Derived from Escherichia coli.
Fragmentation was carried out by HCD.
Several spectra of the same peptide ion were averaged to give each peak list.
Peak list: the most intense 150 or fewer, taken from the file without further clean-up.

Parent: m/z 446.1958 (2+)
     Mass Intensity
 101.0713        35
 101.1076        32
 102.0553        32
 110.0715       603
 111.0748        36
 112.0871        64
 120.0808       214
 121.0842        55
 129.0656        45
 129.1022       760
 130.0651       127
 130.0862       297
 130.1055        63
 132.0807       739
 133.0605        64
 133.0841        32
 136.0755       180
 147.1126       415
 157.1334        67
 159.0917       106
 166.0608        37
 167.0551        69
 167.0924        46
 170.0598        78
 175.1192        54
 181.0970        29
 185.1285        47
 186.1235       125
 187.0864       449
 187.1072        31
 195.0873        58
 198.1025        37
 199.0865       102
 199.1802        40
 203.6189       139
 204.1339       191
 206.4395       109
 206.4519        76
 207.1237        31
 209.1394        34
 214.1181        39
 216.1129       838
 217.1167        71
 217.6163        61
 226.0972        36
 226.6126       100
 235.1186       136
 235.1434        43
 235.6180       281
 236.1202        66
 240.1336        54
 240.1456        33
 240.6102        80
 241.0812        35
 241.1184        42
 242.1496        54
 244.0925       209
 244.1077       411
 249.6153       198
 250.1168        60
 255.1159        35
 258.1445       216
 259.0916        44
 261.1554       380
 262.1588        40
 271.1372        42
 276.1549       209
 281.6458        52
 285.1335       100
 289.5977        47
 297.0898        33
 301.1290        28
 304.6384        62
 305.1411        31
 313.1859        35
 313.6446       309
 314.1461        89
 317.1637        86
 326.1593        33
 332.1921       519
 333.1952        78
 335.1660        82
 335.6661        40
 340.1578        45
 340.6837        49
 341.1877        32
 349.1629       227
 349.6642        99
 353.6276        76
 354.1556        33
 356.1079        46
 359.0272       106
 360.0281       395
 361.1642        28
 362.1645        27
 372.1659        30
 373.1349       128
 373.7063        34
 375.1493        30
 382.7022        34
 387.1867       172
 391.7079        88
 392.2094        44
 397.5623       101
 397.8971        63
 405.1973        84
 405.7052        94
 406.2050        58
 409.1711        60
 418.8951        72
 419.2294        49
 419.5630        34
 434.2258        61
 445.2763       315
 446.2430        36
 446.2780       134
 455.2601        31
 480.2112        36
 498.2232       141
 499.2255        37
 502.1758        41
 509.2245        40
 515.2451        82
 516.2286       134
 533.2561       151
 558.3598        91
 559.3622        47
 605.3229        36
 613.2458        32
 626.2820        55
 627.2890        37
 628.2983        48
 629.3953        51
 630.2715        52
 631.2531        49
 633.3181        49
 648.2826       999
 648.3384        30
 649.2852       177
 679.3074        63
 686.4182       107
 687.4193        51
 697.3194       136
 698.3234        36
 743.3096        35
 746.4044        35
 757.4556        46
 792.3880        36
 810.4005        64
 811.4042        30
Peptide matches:
1. GWDQEEK (firm, 99%)
Elemental formula: C38H54N10O15; Theoretical neutral mass: 890.3770 Da; Intensity explained: 33%; Cleavages seen: 5 of 6; Protein match: DNA-binding transcriptional activator MhpR (mhpR, P77569); Residues: 203-209; Species: Escherichia coli
Peak labels: 101.07 -> Q immonium, 101.11 -> K immonium, 102.06 -> E immonium, 129.10 -> y1-18, 130.09 -> y1-17, 130.11 -> y1-18 iso1, 147.11 -> y1, 159.09 -> W immonium, 216.11 -> a2, 217.12 -> a2 iso1, 226.10 -> b2-18, 244.11 -> b2, 258.14 -> y2-18, 276.15 -> y2, 373.13 -> DQE internal, 387.19 -> y3-18, 405.20 -> y3, 409.17 -> y6-17(2+), 502.18 -> DQEE internal, 515.25 -> y4-18, 516.23 -> y4-17, 533.26 -> y4, 630.27 -> y5-18, 631.25 -> y5-17, 648.28 -> y5, 649.29 -> y5 iso1